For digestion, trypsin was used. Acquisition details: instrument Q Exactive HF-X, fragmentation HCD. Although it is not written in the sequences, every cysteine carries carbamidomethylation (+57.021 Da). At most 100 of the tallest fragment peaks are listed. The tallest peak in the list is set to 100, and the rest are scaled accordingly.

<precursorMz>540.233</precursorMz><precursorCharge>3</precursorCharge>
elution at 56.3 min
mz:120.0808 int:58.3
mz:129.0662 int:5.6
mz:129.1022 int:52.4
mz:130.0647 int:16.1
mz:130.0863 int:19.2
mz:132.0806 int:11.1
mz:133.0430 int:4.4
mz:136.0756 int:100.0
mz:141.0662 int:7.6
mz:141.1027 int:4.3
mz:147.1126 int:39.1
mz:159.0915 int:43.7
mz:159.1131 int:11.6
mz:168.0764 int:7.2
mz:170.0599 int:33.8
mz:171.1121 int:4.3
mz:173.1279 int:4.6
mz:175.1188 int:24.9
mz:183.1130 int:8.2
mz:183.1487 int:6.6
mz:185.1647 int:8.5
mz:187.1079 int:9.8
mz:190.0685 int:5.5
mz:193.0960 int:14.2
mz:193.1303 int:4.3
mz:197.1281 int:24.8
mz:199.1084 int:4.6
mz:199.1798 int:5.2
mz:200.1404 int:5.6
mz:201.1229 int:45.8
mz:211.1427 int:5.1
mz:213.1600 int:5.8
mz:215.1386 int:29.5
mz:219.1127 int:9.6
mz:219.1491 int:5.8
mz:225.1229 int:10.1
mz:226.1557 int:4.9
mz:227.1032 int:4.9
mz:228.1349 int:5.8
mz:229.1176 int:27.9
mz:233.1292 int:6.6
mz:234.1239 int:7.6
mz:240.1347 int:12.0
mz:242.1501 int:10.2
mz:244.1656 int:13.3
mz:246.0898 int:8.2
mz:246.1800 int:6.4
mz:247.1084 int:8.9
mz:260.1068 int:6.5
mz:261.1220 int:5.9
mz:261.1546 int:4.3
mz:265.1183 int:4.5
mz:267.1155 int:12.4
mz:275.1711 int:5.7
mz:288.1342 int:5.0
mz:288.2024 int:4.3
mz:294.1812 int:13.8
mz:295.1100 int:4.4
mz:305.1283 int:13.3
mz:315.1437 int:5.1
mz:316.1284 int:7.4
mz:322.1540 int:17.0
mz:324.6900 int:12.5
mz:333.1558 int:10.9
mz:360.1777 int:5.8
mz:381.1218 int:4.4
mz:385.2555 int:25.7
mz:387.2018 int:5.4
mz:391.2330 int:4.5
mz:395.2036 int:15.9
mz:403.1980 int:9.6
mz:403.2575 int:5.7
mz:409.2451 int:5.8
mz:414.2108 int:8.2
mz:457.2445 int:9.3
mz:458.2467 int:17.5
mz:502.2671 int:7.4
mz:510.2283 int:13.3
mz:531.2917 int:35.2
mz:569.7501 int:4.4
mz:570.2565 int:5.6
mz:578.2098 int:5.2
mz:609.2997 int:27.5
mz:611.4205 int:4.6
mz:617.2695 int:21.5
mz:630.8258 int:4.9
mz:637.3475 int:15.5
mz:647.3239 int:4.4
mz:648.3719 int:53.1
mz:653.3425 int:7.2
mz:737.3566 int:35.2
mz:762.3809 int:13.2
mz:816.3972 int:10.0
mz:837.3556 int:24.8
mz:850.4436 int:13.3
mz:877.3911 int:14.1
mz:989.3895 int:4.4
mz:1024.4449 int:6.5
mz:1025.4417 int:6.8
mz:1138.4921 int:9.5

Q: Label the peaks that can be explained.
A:
136.08  imm Y
120.08  imm F
129.10  y(1)-H2O
159.09  imm W
147.11  y(1)
385.26  y(3)-H2O
130.09  y(1)-NH3
322.15  a(2)
877.39  y(7)
1138.49  y(9)
1025.44  y(8) iso1
1024.44  y(8)
275.17  y(2)
403.26  y(3)
570.26  y(9)++ iso1
578.21  b(4)-NH3
569.75  y(9)++
647.32  y(5)

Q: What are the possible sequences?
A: WYMNFDDDEKQK
Confidence in the match: 99%